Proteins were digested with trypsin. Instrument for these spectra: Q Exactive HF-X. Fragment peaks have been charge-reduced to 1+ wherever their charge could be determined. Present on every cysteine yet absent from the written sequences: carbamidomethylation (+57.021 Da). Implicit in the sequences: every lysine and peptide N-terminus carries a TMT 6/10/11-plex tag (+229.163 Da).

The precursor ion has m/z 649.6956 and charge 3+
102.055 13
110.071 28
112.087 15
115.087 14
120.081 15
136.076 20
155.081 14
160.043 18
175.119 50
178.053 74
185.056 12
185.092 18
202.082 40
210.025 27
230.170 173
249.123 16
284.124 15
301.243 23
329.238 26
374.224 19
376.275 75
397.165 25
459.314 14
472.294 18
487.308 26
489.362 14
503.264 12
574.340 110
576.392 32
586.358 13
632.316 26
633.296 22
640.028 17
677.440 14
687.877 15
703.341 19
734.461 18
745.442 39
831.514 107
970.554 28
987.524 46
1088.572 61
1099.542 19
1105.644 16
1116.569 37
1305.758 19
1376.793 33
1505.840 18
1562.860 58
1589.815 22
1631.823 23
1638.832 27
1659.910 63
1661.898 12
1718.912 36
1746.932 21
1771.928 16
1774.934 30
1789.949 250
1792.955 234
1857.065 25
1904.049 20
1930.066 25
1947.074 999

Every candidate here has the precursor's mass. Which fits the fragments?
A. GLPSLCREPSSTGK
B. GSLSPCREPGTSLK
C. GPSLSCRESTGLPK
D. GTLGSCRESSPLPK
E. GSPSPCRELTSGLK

It's B: GSLSPCREPGTSLK.

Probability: 0.99
Peaks accounted for: [(1947.07, "precursor"), (230.17, "cleaved tag"), (574.34, "b4"), (831.51, "y6"), (376.28, "y1"), (1088.57, "a8"), (987.52, "b7"), (1116.57, "b8"), (576.39, "y3"), (487.31, "b3"), (374.22, "b2"), (1099.54, "b8-NH3"), (734.46, "y5"), (112.09, "R-NH3 immonium"), (489.36, "y2"), (459.31, "a3"), (677.44, "y4"), (102.06, "E immonium")]